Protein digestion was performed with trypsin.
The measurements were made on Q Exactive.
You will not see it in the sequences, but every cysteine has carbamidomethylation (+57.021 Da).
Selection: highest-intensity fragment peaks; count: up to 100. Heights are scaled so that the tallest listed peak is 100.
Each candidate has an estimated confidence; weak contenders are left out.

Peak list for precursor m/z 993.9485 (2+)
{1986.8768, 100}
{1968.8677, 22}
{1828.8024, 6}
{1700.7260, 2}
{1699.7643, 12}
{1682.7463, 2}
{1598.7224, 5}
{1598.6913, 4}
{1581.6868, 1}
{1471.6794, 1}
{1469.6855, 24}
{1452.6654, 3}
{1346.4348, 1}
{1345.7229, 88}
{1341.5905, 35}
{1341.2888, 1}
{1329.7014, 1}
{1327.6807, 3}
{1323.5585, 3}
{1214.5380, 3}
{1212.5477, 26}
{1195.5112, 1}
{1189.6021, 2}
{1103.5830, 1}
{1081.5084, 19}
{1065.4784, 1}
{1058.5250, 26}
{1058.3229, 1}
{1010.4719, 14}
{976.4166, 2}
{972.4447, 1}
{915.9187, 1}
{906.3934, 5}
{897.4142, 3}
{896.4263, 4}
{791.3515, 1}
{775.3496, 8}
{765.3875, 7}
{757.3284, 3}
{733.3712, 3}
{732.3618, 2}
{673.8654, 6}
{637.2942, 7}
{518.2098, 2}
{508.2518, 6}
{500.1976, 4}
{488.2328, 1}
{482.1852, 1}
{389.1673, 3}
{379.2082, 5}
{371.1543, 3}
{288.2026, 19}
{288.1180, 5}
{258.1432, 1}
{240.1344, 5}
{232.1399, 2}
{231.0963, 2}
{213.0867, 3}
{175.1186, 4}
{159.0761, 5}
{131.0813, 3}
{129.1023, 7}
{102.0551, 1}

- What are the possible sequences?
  {"SAETEKEMANMKEEFGR": "high"}

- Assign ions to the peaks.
  E immonium	102.0551
a2	131.0813
b2	159.0761
y1	175.1186
ET-H2O internal	213.0867
ET internal	231.0963
y2	232.1399
EK-H2O internal	240.1344
EK internal	258.1432
b3	288.1180
b4-H2O	371.1543
y3	379.2082
b4	389.1673
ETEK internal	488.2328
b5-H2O	500.1976
y4	508.2518
b5	518.2098
y5	637.2942
b7-H2O	757.3284
y6	765.3875
b7	775.3496
y13-NH3^2	791.3515
y7	896.4263
b8	906.3934
y8	1010.4719
y9	1081.5084
y10-NH3	1195.5112
y10	1212.5477
y11	1341.5905
y12-NH3	1452.6654
y12	1469.6855
y13-NH3	1581.6868
y13	1598.7224
y14-NH3	1682.7463
y14	1699.7643
y15	1828.8024
prec	1986.8768